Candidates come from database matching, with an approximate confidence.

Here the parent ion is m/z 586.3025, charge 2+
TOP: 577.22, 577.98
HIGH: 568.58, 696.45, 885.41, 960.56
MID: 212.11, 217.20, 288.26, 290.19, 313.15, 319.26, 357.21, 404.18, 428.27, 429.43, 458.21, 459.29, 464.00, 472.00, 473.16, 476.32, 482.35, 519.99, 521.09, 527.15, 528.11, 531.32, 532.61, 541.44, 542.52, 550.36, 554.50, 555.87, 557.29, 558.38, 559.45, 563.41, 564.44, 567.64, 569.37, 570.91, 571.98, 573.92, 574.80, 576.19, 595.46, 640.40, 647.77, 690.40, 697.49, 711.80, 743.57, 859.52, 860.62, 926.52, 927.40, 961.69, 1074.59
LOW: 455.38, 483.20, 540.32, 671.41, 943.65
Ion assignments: {"212.11": "b2", "313.15": "b3", "319.26": "y3", "458.21": "b4-H2O", "472.00": "y8-H2O^2", "476.32": "b4", "482.35": "y4", "483.20": "y4 isotope", "595.46": "y5", "690.40": "b6", "696.45": "y6", "697.49": "y6 isotope", "859.52": "y7", "860.62": "y7 isotope", "960.56": "y8", "961.69": "y8 isotope", "1074.59": "y9"}
Sequence: PNTYTLYATK
Confidence in the match: 0.99
Not ruled out: none found
Molecular formula: C54H82N12O17
Monoisotopic mass: 1170.5921 Da
Precursor mass error: -1.4 ppm
Intensity explained: 25%
Cleavage: one end was not made by the enzyme
Residues whose order the peaks leave open: A8-K10

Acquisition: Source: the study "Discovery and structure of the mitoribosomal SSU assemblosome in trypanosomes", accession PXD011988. The material is from Trypanosoma brucei brucei TREU927. Recorded for this sample: strain: TREU927; material: affinity-purified mitoribosomal small subunit assembly intermediate. Protein cleavage by trypsin. MS used: LTQ Orbitrap Elite. MS2 resolution: low (0.5 m/z tolerance).